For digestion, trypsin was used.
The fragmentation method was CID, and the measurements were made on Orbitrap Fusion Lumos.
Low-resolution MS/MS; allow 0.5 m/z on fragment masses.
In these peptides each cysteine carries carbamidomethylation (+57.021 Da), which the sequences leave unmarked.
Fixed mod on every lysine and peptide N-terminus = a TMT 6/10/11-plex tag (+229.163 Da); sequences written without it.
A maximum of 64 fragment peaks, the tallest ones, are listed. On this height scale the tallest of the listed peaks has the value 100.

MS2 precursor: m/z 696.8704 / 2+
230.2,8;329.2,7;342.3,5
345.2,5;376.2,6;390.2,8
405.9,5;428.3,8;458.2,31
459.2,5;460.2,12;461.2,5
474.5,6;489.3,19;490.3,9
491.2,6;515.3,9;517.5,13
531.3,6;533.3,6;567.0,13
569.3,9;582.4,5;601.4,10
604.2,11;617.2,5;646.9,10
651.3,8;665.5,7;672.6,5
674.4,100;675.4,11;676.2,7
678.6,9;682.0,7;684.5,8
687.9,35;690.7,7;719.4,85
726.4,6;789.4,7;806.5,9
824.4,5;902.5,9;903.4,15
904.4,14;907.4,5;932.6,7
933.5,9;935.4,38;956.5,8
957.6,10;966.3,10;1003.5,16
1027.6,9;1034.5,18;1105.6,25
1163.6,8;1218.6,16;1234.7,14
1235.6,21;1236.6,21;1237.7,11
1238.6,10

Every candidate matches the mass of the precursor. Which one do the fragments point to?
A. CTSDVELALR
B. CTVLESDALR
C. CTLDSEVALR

C = CTLDSEVALR. A count of matched b and y ions gives 8 for A, 9 for B and 14 for C.

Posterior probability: 99%
Explained peaks: 674.4 = y6, 719.4 = b4, 935.4 = b6, 687.9 = precursor-18^2, 458.2 = y4, 1105.6 = b8, 1034.5 = b7, 1218.6 = b9, 1003.5 = y9, 604.2 = b3, 675.4 = y6 iso1, 569.3 = y5-18, 902.5 = y8, 806.5 = b5, 390.2 = b1, 789.4 = y7, 491.2 = b2, 459.2 = y4 iso1, 907.4 = a6, 342.3 = y3-17